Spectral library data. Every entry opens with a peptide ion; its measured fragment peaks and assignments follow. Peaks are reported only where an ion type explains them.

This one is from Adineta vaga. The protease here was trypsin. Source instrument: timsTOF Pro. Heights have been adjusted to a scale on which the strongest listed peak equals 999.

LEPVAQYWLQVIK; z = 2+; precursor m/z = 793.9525
- 215.142 22 "a2"
- 268.166 15 "internal PVA"
- 396.225 40 "internal PVAQ"
- 439.259 15 "b4"
- 487.326 30 "y4"
- 510.295 21 "b5"
- 559.290 24 "internal PVAQY"
- 600.407 75 "y5"
- 638.353 27 "b6"
- 745.364 36 "internal PVAQYW"
- 786.488 108 "y6"
- 801.416 16 "b7"
- 949.551 127 "y7"
- 1077.607 119 "y8"
- 1148.645 191 "y9"
- 1344.768 999 "y11"
Assignment confidence: very strong, 99%

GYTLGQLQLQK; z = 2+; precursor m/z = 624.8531
- 221.095 20 "b2"
- 257.159 34 "y2-H2O"
- 258.143 21 "y2-NH3"
- 299.173 55 "internal LGQ"
- 304.129 140 "b3-H2O"
- 322.138 129 "b3"
- 388.254 90 "y3"
- 412.258 27 "internal LGQL"
- 417.214 33 "b4-H2O"
- 427.232 42 "internal GQLQ"
- 498.300 62 "y4-H2O"
- 499.293 70 "y4-NH3"
- 516.314 145 "y4"
- 602.291 54 "b6-H2O"
- 629.397 274 "y5"
- 715.376 25 "b7-H2O"
- 740.424 24 "y6-NH3"
- 757.455 105 "y6"
- 814.477 999 "y7"
- 843.433 48 "b8-H2O"
- 910.531 30 "y8-NH3"
- 927.565 319 "y8"
- 1010.603 35 "y9-H2O"
- 1028.613 265 "y9"
- 1173.667 24 "y10-H2O"
Assignment confidence: very strong, 99%

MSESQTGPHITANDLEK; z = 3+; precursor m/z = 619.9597
- 258.143 29 "y2-H2O"
- 389.243 24 "y3"
- 504.270 27 "y4"
- 585.260 18 "b11 2+"
- 618.317 17 "y5"
- 689.344 38 "y6"
- 790.386 41 "y7"
- 903.473 50 "y8"
- 1194.619 144 "y11"
- 1510.754 411 "y14"
- 1621.784 105 "y15-H2O"
- 1639.794 618 "y15"
- 1708.814 289 "y16-H2O"
- 1726.826 999 "y16"
Assignment confidence: very strong, 99%

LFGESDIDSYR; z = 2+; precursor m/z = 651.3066
- 233.165 64 "a2"
- 318.182 34 "b3"
- 425.215 65 "y3"
- 447.224 26 "b4"
- 540.243 80 "y4"
- 642.297 33 "precursor-H2O 2+"
- 768.350 165 "y6"
- 855.384 469 "y7"
- 984.428 147 "y8"
- 1023.437 77 "y9-H2O"
- 1041.449 999 "y9"
- 1170.514 60 "y10-H2O"
- 1188.522 207 "y10"
Assignment confidence: very strong, 99%